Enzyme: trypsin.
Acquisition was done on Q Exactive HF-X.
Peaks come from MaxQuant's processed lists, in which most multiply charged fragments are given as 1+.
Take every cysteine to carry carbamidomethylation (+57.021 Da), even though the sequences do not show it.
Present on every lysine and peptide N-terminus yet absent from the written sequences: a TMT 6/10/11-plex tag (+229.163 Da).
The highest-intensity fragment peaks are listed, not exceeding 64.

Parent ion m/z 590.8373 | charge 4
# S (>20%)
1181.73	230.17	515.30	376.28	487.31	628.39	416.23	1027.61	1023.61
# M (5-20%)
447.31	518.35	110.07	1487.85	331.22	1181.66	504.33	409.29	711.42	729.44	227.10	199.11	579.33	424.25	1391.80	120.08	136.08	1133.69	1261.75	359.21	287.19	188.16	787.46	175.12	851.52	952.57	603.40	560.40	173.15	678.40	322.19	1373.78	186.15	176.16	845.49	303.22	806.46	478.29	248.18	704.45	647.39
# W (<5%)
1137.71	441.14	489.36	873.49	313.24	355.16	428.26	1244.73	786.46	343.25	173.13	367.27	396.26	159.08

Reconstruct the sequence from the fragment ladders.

The precursor sits at m/z 590.8373 with charge 4+, so the neutral mass is 2359.320 Da.

Reading the y ions from the C-terminus, with water plus a proton (19.018) as the start:
y1 376.28: +357.26 = K(+229.16)
y2 447.31: +71.03 = A
y3 518.35: +71.04 = A
y4 647.39: +129.04 = E
y6 1133.69: +486.30 = a gap that may be E + K(+229.16) (this step gives no order)
y7 1261.75: +128.06 = Q
y9 1487.85: +226.10 = a gap that may be E + P (this step gives no order)
Last y ion to MH+: 872.48 = a stretch that the mass alone does not identify

b ladder, read from the N-terminal end, beginning with a proton (1.007):
b1 359.21: +358.20 = E with the terminal +229.16
b2 416.23: +57.02 = G
b3 515.30: +99.07 = V
b4 628.39: +113.09 = L/I
b5 729.44: +101.05 = T
b6 786.46: +57.02 = G
b7 873.49: +87.03 = S

From these steps alone: EGVLTGS[226.10]Q[486.30]EAAK. I and L are not distinguished.

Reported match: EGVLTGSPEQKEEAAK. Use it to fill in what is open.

PE weighs 226.095, for the gap of 226.10.
K(+229.16)E weighs 486.300, for the gap of 486.30.
Peptide mass: 2359.320 Da (calculated).

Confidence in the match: near certain
Peak identities: cleaved tag at 230.17, b3 at 515.30, y1 at 376.28, a3 at 487.31, b4 at 628.39, b2 at 416.23, y2 at 447.31, y3 at 518.35, y9 at 1487.85, a1 at 331.22, b5-H2O at 711.42, b5 at 729.44, internal-PE at 227.10, internal-PE-CO at 199.11, y6 at 1133.69, y7 at 1261.75, b1 at 359.21, a7 at 845.49, y4 at 647.39, b7 at 873.49, internal-PEQ at 355.16, y7-NH3 at 1244.73, b6 at 786.46, internal-TG at 159.08